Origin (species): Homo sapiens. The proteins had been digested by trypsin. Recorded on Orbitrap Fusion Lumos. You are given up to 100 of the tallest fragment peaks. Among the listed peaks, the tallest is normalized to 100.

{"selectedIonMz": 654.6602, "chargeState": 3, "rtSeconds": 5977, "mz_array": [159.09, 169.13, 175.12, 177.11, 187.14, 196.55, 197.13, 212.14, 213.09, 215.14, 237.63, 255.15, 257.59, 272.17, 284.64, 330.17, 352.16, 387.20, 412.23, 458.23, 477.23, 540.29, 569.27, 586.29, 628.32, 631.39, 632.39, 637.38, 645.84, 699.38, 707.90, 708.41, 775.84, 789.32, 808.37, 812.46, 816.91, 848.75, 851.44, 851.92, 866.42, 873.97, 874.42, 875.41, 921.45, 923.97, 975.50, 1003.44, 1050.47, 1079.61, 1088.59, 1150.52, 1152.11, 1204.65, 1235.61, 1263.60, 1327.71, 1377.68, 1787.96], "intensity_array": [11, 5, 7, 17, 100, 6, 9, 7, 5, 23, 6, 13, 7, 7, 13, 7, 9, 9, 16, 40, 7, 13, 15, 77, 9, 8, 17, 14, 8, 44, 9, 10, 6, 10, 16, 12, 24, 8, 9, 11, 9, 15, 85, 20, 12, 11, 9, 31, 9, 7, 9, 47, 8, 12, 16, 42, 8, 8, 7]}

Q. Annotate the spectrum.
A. 175.12 is y1 +R; 272.17 is y2 +P; 387.20 is y3 +S(+27.99); 458.23 is y4 +A; 586.29 is y5 +Q; 699.38 is y6 +I; 812.46 is y7 +L; 816.91 is y13^2+; 874.42 is y14^2+ +D; 215.14 is b2 +TL; 1003.44 is b8; 1150.52 is b9 +F; 1263.60 is b10 +L; 255.15 is y2-NH3; 569.27 is y5-NH3; 284.64 is y5-H2O^2+; 197.13 is b2-H2O; 187.14 is a2; 1235.61 is a10; 213.09 is internal S(+27.99)P; 159.09 is immonium W

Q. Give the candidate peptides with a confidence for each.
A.
  TLDSWRDEFLIQAS(+27.99)PR: 0.90

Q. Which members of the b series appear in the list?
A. b2, b8, b9 and b10.